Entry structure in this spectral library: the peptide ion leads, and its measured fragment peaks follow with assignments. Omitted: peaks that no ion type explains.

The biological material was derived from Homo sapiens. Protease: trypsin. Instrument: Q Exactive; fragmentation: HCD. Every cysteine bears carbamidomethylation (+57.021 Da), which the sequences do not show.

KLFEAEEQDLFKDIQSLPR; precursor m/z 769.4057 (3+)
101.108 8 a1
120.081 39 imm. F
175.119 9 y1
201.087 6 EA internal
224.175 11 b2-18
225.160 9 b2-17
233.164 10 LF-28 internal
242.186 17 b2
244.092 5 QD internal
249.123 6 FE-28 internal
255.145 14 y2-17
261.160 9 LF internal
272.171 32 y2
276.170 8 FK internal
277.118 15 FE internal
330.129 7 EAE internal
348.155 8 FEA internal
371.244 7 b3-18
385.255 8 y3
389.254 11 b3
390.202 6 LFE internal
472.287 27 y4
477.197 6 FEAE internal
478.779 20 y8^2
518.297 8 b4
552.313 8 y9^2
589.332 7 b5
600.345 38 y5
608.855 9 y10^2
666.367 7 y11^2
713.429 55 y6
718.375 10 b6
721.890 6 y12-17^2
730.400 8 y12^2
763.731 9 precursor-17^3
785.913 5 y13-18^2
794.917 16 y13^2
797.392 10 b13^2
828.455 100 y7
847.419 10 b7
859.439 19 y14^2
894.958 42 y15^2
950.473 9 y16-18^2
956.550 61 y8
959.480 32 y16^2
1033.013 82 y17^2
1073.481 6 b9-17
1089.555 32 y18^2
1090.495 35 b9
1103.618 59 y9
1203.587 18 b10
1216.703 21 y10
1331.731 23 y11
1350.655 9 b11
1459.786 11 y12
1588.836 9 y13
How sure: 0.99

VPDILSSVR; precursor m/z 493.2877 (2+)
158.092 2 y1-17
169.133 15 a2
175.119 11 y1
185.092 14 PD-28 internal
197.128 8 b2
201.123 6 LS internal
213.087 61 PD internal
229.118 2 DI internal
257.160 2 y2-17
274.186 1 y2
312.155 12 b3
326.171 28 PDI internal
361.219 7 y3
397.243 6 a4
425.238 2 b4
431.221 2 y4-17
434.747 3 y8-18^2
439.254 6 PDIL internal
443.752 62 y8^2
448.251 51 y4
526.287 1 PDILS internal
561.334 74 y5
674.418 56 y6
771.434 3 y7-18
789.444 100 y7
886.497 38 y8
How sure: 0.99

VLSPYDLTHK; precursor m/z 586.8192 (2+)
110.071 16 imm. H
129.102 32 y1-18
130.086 16 y1-17
136.076 20 imm. Y
147.113 20 y1
157.097 13 SP-28 internal
185.092 9 SP internal
185.165 100 a2
187.144 27 LT-28 internal
201.123 15 LS internal
213.160 65 b2
215.139 7 LT internal
266.161 14 y2-18
284.172 22 y2
300.191 14 b3
376.150 8 PYD internal
385.219 15 y3
428.221 11 y7-18^2
437.226 55 y7^2
471.737 13 y8-18^2
480.742 30 y8^2
498.304 17 y4
595.318 7 y5-18
613.329 25 y5
727.340 10 PYDLTH internal
776.392 36 y6
855.435 8 y7-18
873.445 72 y7
942.468 14 y8-18
960.477 83 y8
1073.561 8 y9
How sure: 0.99

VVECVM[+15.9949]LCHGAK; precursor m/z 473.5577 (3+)
102.055 6 imm. E
110.071 10 imm. H
129.066 20 GA internal
129.102 19 y1-18
130.086 10 y1-17
133.043 11 imm. C(cam)
147.113 20 y1
171.149 100 a2
195.087 3 HG internal
199.144 20 b2
201.123 16 y2-17
218.150 4 y2
229.118 10 VE internal
232.111 17 CV-28 internal
247.111 3 VM[+15.9949] internal
260.106 5 CV internal
262.085 4 EC-28 internal
266.124 3 HGA internal
272.070 27 EC-18 internal
275.171 19 y3
290.080 18 EC internal
298.097 4 CH internal
371.138 20 VEC-18 internal
384.694 7 y7-64^2
389.149 11 VEC internal
394.218 4 y4-18
407.140 3 CVM[+15.9949] internal
412.230 19 y4
416.693 7 y7^2
426.154 3 CHGA internal
434.228 6 y8-64^2
466.228 11 y8^2
514.244 9 y9-64^2
546.242 13 y9^2
572.260 34 y5
578.764 6 y10-64^2
601.758 18 y10-18^2
610.762 8 y10^2
628.297 3 y11-64^2
660.296 4 y11^2
685.344 36 y6
768.380 39 y7-64
832.378 37 y7
867.449 23 y8-64
931.448 18 y8
1027.479 8 y9-64
1091.477 8 y9
How sure: 0.99

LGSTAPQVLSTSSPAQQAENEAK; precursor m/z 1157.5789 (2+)
129.102 14 y1-18
218.150 5 y2
226.118 34 PQ internal
317.146 14 GSTA internal
325.187 56 PQV internal
396.223 4 APQV internal
402.235 10 a5
412.219 20 b5-18
430.230 11 b5
438.270 25 PQVL internal
461.234 14 y4
525.303 10 PQVLS internal
590.278 13 y5
661.314 21 y6
726.414 4 a8
736.397 14 b8-18
754.406 16 b8
772.344 5 y7-17
789.372 15 y7
849.479 10 b9-18
867.489 11 b9
900.404 4 y8-17
917.432 6 y8
934.454 10 y18-17^2
936.516 4 b10-18
942.966 52 y18^2
988.458 4 y9
1068.492 4 y10-17
1085.520 78 y10
1172.553 42 y11
1259.582 47 y12
1343.609 4 y13-17
1360.633 35 y13
1447.663 100 y14
1543.734 4 y15-17
1560.747 80 y15
1659.818 27 y16
1770.847 4 y17-17
1787.863 5 y17
1884.926 57 y18
How sure: 0.99